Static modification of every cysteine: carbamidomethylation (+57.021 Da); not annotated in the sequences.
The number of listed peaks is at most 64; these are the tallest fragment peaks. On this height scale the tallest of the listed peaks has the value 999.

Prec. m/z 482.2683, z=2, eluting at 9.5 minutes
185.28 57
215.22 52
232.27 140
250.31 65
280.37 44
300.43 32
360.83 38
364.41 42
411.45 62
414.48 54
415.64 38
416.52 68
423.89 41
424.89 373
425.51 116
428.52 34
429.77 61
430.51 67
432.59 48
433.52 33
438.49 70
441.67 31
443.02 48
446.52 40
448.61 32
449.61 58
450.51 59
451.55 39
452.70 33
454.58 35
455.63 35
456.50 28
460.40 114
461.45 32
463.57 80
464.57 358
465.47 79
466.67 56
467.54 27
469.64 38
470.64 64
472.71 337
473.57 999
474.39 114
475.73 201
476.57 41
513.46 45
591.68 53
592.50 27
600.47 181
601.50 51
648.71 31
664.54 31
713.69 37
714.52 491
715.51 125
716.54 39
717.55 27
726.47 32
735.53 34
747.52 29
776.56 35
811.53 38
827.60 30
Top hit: DK(+6)NSVNFK(+6), probability 99%
Modifications: a heavy SILAC label on K2 and a heavy SILAC label on K8
Calculated monoisotopic mass: 962.5224 Da
Mass error: -0.4 ppm
Cleavages seen: 7 of 7
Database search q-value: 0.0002
Organism: Homo sapiens
Measured neutral mass: 962.522 Da
Ion assignments:
185.28 57 unknown
215.22 52 unknown
232.27 140 b(2)-H2O
250.31 65 b(2)
280.37 44 unknown
300.43 32 y(2)
360.83 38 unknown
364.41 42 b(3)
411.45 62 unknown
414.48 54 y(3)
415.64 38 unknown
416.52 68 unknown
423.89 41 unknown
424.89 373 y(7)++
425.51 116 unknown
428.52 34 unknown
429.77 61 unknown
430.51 67 unknown
432.59 48 unknown
433.52 33 unknown
438.49 70 unknown
441.67 31 unknown
443.02 48 unknown
446.52 40 unknown
448.61 32 unknown
449.61 58 unknown
450.51 59 unknown
451.55 39 unknown
452.70 33 unknown
454.58 35 unknown
455.63 35 unknown
456.50 28 unknown
460.40 114 unknown
461.45 32 unknown
463.57 80 unknown
464.57 358 unknown
465.47 79 unknown
466.67 56 unknown
467.54 27 unknown
469.64 38 unknown
470.64 64 unknown
472.71 337 unknown
473.57 999 prec-H2O++
474.39 114 unknown
475.73 201 unknown
476.57 41 unknown
513.46 45 y(4)
591.68 53 unknown
592.50 27 unknown
600.47 181 y(5)
601.50 51 y(5) isotope
648.71 31 unknown
664.54 31 b(6)
713.69 37 unknown
714.52 491 y(6)
715.51 125 y(6) isotope
716.54 39 unknown
717.55 27 unknown
726.47 32 unknown
735.53 34 unknown
747.52 29 unknown
776.56 35 unknown
811.53 38 b(7)
827.60 30 unknown

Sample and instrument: Taxonomy: Homo sapiens. Sample conditions: strain: HCT116; material: cells; treatment: anti-FLAG immunoprecipitation (iChIP of p16INK4A locus). Enzyme: trypsin. The peptide ions were fragmented by CID; the mass spectrometer was LTQ Orbitrap Velos. Fragments were measured at unit resolution, so match them within 0.5 m/z.